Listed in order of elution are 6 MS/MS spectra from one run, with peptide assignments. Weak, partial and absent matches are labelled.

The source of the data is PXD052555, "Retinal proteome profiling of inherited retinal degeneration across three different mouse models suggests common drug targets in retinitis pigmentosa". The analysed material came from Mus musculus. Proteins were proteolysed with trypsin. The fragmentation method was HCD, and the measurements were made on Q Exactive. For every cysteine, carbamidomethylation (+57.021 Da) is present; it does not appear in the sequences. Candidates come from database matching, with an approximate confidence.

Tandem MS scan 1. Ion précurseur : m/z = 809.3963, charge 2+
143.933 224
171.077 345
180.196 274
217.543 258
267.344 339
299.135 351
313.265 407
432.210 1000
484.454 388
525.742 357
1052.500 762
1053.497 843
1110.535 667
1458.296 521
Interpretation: GP[+15.9949]AGPIGPP[+15.9949]GPAGQP[+15.9949]GDK (prob. 0.35) / something unlisted (prob. 0.65)
Identified fragments: 432.210 y4, 1052.500 y11, 171.077 b2, 299.135 b4, 1053.497 y11 iso1

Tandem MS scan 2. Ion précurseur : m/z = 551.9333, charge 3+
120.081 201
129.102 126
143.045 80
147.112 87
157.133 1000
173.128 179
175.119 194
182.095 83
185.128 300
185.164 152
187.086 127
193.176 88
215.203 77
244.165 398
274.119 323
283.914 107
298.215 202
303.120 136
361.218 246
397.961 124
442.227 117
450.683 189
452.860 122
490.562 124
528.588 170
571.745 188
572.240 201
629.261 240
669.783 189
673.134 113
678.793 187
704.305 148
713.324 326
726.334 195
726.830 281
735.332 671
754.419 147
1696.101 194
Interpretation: AILVDLEPGTMDSVR and a calcium ion in place of two protons (+37.947 Da), position not fixed by the fragments (prob. 0.90)
Identified fragments: 175.119 y1, 361.218 y3, 450.683 y8²⁺, 571.745 y10²⁺, 629.261 y11²⁺, 678.793 y12²⁺, 735.332 y13²⁺, 490.562 y13³⁺, 185.128 b2, 298.215 b3, 669.783 y12-H2O²⁺, 726.334 y13-H2O²⁺, 726.830 y13-NH3²⁺, 157.133 a2

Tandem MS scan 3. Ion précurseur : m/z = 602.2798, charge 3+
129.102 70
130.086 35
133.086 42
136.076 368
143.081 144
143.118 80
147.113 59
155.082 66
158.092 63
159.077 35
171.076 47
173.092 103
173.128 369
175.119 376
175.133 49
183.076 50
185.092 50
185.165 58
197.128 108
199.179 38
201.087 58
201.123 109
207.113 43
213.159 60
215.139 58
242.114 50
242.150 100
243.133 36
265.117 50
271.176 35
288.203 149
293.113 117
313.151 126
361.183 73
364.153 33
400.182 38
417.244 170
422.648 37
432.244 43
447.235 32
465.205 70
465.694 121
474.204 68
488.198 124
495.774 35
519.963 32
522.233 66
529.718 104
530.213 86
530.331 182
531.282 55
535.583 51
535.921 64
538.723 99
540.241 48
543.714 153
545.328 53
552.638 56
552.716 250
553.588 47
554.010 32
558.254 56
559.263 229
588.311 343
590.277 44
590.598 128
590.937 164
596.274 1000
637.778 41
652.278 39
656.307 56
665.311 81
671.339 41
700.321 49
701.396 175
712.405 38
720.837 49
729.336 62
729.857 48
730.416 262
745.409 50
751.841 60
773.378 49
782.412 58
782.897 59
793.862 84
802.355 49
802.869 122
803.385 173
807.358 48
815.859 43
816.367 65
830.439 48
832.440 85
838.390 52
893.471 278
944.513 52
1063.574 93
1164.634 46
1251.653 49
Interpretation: EAFQNAYLELGGLGER plus a potassium ion in place of a proton (+37.956 Da), site not determined (prob. 0.90)
Identified fragments: 175.119 y1, 361.183 y3, 531.282 y5, 588.311 y6, 701.396 y7, 665.311 y12²⁺, 729.336 y13²⁺, 802.869 y14²⁺, 535.583 y14³⁺, 838.390 y15²⁺, 559.263 y15³⁺, 201.087 b2, 158.092 y1-NH3, 656.307 y12-H2O²⁺, 720.837 y13-NH3²⁺, 793.862 y14-H2O²⁺, 183.076 b2-H2O, 173.092 a2, 596.274 parent-H2O³⁺, 136.076 imm. Y, 535.921 y14³⁺ iso1

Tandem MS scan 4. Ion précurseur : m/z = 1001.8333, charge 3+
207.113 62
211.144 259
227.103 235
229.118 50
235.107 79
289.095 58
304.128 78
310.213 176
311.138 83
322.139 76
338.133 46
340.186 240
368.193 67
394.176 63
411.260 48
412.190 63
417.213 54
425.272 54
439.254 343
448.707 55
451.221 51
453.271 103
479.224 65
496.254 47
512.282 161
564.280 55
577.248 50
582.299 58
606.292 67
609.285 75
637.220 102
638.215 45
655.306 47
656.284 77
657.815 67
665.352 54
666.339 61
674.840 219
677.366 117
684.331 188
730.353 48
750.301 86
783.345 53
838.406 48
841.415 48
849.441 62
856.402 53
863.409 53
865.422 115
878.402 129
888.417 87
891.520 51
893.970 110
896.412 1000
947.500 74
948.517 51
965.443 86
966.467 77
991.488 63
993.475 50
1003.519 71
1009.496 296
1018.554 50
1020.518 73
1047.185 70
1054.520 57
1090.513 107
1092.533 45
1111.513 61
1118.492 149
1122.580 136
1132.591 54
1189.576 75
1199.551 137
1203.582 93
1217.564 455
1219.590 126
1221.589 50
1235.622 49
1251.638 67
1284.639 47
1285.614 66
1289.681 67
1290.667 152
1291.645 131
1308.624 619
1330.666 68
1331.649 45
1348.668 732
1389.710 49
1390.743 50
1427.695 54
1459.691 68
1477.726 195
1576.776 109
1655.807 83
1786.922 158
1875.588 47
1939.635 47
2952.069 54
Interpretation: YASICQQN[-17.0265]GIVPIVEPEILPDGDHDLK (prob. 0.60) / YASICQ[-17.0265]QNGIVPIVEPEILPDGDHDLK (prob. 0.05) / YASICQQ[-17.0265]NGIVPIVEPEILPDGDHDLK (prob. 0.05) / something unlisted (prob. 0.30)
These differ only in where the modification sits.
Identified fragments, taking the likeliest candidate: 512.282 y4, 684.331 y6, 896.412 y8, 448.707 y8²⁺, 1009.496 y9, 1122.580 y10, 1348.668 y12, 674.840 y12²⁺, 1477.726 y13, 1576.776 y14, 1786.922 y16, 893.970 y16²⁺, 235.107 b2, 322.139 b3, 1118.492 b10, 1217.564 b11, 1427.695 b13, 1655.807 b15, 878.402 y8-H2O, 991.488 y9-H2O, 1330.666 y12-H2O, 1331.649 y12-NH3, 1459.691 y13-H2O, 730.353 y13-H2O²⁺, 304.128 b3-H2O, 417.213 b4-H2O, 577.248 b5-H2O, 1199.551 b11-H2O, 207.113 a2, 211.144 PI internal, 227.103 EP internal, 229.118 VE internal, 289.095 CQ internal, 310.213 IVP internal, 340.186 PEI internal, 439.254 PIVE internal, 453.271 PEIL internal, 637.220 PDGDHD internal, 665.352 PIVEPE internal

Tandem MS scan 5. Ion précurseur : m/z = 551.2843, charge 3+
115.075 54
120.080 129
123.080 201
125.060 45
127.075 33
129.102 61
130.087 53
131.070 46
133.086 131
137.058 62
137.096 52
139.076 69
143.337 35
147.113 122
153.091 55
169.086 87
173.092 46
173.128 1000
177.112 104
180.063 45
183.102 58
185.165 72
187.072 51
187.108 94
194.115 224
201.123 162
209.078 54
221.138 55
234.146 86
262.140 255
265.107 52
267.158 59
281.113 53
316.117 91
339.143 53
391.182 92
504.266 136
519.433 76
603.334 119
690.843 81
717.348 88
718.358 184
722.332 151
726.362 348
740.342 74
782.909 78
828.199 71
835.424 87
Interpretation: SLADELALVDVLEDK, carrying a sodium ion in place of a proton (+21.982 Da) at an undetermined site (prob. 0.90)
Identified fragments: 147.113 y1, 262.140 y2, 391.182 y3, 504.266 y4, 603.334 y5, 718.358 y6, 690.843 y12²⁺, 726.362 y13²⁺, 782.909 y14²⁺, 201.123 b2, 722.332 b7, 835.424 b8, 129.102 y1-H2O, 130.087 y1-NH3, 717.348 y13-H2O²⁺, 173.128 a2

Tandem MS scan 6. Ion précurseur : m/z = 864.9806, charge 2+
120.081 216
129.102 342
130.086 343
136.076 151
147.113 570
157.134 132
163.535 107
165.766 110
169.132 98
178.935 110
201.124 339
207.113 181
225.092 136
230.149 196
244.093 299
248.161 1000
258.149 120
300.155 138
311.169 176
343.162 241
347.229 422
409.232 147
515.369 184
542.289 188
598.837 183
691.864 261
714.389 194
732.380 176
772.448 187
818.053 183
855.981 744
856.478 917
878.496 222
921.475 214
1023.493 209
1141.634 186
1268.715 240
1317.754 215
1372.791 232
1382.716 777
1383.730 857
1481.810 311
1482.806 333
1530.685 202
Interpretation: EGGLGPLNIPLLADVTK plus a sodium ion in place of a proton (+21.982 Da), site not determined (prob. 0.40) / something unlisted (prob. 0.60)
Identified fragments: 147.113 y1, 248.161 y2, 347.229 y3, 878.496 y8, 1372.791 y13, 244.093 b3, 1481.810 b15, 129.102 y1-H2O, 130.086 y1-NH3, 230.149 y2-H2O, 855.981 parent-H2O²⁺, 201.124 VT internal, 856.478 parent-H2O²⁺ iso1, 1482.806 b15 iso1